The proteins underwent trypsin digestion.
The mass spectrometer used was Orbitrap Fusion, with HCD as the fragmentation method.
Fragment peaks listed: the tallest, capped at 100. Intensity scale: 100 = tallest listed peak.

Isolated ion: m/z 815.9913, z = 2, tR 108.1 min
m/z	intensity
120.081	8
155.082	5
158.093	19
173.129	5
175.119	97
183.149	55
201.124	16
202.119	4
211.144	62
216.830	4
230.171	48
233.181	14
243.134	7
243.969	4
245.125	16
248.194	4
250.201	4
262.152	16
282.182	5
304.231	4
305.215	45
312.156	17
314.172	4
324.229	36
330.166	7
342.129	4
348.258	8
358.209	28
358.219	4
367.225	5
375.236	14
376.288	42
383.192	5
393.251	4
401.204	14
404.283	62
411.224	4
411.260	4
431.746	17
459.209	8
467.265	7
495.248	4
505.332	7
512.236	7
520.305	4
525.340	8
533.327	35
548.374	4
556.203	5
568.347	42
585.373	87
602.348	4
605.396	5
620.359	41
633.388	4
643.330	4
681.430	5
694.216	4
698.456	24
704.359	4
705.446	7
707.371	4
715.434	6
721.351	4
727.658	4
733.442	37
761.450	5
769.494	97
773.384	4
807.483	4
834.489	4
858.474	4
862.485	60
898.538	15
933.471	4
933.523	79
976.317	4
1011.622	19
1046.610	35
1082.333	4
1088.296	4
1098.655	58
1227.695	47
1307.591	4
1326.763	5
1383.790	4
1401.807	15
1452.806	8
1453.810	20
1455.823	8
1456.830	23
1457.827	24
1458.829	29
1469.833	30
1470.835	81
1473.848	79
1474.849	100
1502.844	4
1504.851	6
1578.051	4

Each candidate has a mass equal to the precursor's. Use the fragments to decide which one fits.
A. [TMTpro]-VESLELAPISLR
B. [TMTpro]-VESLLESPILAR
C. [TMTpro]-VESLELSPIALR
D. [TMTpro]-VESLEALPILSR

D.

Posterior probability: 99%
Annotation:
175.119  y1
262.152  y2
375.236  y3
585.373  y5
698.456  y6
769.494  y7
898.538  y8
1011.622  y9
1098.655  y10
1227.695  y11
404.283  b1
533.327  b2
620.359  b3
733.442  b4
862.485  b5
933.523  b6
1046.610  b7
158.093  y1-17
245.125  y2-17
358.209  y3-17
568.347  y5-17
681.430  y6-17
602.348  b3-18
715.434  b4-18
376.288  a1
505.332  a2
705.446  a4
834.489  a5
807.483  prec-17^2
173.129  internal SL-28
183.149  internal LP-28
201.124  internal SL
211.144  internal LP
243.134  internal LE
282.182  internal ALP
312.156  internal ESL-18
314.172  internal LEA
324.229  internal LPI
330.166  internal ESL
401.204  internal SLEA
411.224  internal EALP
411.260  internal PILS
459.209  internal ESLE
305.215  intact tag